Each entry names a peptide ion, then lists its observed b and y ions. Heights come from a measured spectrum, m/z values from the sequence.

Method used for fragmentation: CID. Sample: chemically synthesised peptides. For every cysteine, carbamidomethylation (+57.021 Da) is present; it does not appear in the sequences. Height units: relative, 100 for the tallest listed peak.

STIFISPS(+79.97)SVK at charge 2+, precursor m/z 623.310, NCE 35
{189.09, 3} b2;
{246.18, 4} y2;
{302.17, 13} b3;
{333.21, 7} y3;
{399.19, 2} y7^2;
{449.24, 27} b4;
{472.73, 10} y8^2;
{500.21, 5} y4;
{529.27, 81} y9^2;
{562.32, 43} b5;
{579.79, 11} y10^2;
{597.26, 2} y5;
{684.30, 100} y6;
{746.41, 6} b7;
{797.38, 47} y7;
{913.41, 5} b8;
{944.45, 67} y8;
{1000.44, 2} b9;
{1057.53, 13} y9;
{1099.51, 7} b10

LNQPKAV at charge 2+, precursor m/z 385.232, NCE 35
{118.09, 6} y1;
{189.12, 9} y2;
{228.13, 62} b2;
{271.67, 6} y5^2;
{317.22, 7} y3;
{326.69, 9} b6^2;
{328.69, 22} y6^2;
{356.19, 43} b3;
{414.27, 100} y4;
{542.33, 80} y5;
{581.34, 5} b5;
{652.38, 20} b6;
{656.37, 15} y6

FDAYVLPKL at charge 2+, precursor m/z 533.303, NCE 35
{235.67, 2} y4^2;
{260.20, 8} y2;
{263.10, 46} b2;
{334.14, 32} b3;
{357.25, 100} y3;
{402.25, 4} y7^2;
{459.77, 5} y8^2;
{467.76, 36} b8^2;
{470.33, 93} y4;
{497.20, 34} b4;
{569.40, 84} y5;
{596.27, 44} b5;
{709.36, 63} b6;
{732.47, 39} y6;
{803.50, 80} y7;
{806.41, 6} b7;
{918.53, 7} y8;
{934.50, 6} b8

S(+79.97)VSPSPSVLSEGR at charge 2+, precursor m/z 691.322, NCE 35
{232.14, 4} y2;
{267.07, 13} b2;
{354.11, 33} b3;
{361.18, 4} y3;
{422.73, 5} y8^2;
{448.22, 19} y4;
{466.25, 3} y9^2;
{514.77, 52} y10^2;
{538.19, 12} b5;
{558.29, 100} y11^2;
{561.30, 23} y5;
{635.24, 7} b6;
{660.37, 18} y6;
{722.28, 1} b7;
{747.40, 2} y7;
{821.34, 7} b8;
{844.45, 26} y8;
{931.48, 4} y9;
{934.43, 4} b9;
{1028.54, 86} y10;
{1115.57, 4} y11;
{1150.50, 2} b11

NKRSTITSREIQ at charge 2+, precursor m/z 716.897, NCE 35
{243.15, 2} b2;
{399.25, 6} b3;
{474.26, 2} y8^2;
{486.28, 3} b4;
{522.80, 17} b9^2;
{545.30, 5} y4;
{587.33, 69} b5;
{595.83, 17} y10^2;
{632.34, 4} y5;
{643.86, 100} b11^2;
{659.88, 13} y11^2;
{700.41, 22} b6;
{733.38, 6} y6;
{801.46, 2} b7;
{846.47, 5} y7;
{888.49, 3} b8;
{947.52, 7} y8;
{1034.55, 32} y9;
{1173.63, 7} b10